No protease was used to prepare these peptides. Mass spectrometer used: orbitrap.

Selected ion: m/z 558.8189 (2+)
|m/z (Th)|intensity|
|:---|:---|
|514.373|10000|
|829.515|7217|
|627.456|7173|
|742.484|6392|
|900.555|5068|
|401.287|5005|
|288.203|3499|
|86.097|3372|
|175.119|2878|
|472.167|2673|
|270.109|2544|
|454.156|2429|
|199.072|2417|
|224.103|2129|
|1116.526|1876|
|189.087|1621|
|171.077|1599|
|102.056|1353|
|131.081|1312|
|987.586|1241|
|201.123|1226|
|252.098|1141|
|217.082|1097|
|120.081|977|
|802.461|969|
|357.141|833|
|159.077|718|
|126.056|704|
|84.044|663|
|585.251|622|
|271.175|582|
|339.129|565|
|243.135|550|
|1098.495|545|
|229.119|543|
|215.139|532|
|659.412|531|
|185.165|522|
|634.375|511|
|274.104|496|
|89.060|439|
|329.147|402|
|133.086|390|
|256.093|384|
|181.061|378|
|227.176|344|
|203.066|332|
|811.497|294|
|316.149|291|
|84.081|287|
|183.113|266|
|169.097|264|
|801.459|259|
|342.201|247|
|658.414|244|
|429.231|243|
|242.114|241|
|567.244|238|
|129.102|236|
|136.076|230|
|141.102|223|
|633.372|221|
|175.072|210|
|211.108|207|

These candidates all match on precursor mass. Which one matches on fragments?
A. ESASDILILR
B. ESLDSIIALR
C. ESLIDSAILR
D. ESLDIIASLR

Candidate A: ESASDILILR.

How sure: confident
Annotation: 84.044 [immonium E-H2O]; 86.097 [immonium L/I]; 102.056 [a(1)]; 131.081 [int SA-CO]; 159.077 [int SA]; 175.072 [int SD-CO]; 175.119 [y(1)]; 189.087 [a(2)]; 199.072 [b(2)-H2O]; 201.123 [int DI-CO]; 203.066 [int SD]; 217.082 [b(2)]; 227.176 [int IL]; 229.119 [int DI]; 256.093 [int ASD-H2O]; 270.109 [b(3)-H2O]; 271.175 [y(2)-NH3]; 274.104 [int ASD]; 288.203 [y(2)]; 316.149 [int SDI]; 342.201 [int DIL]; 357.141 [b(4)-H2O]; 401.287 [y(3)]; 472.167 [b(5)-H2O]; 514.373 [y(4)]; 585.251 [b(6)-H2O]; 627.456 [y(5)]; 742.484 [y(6)]; 829.515 [y(7)]; 900.555 [y(8)]; 987.586 [y(9)]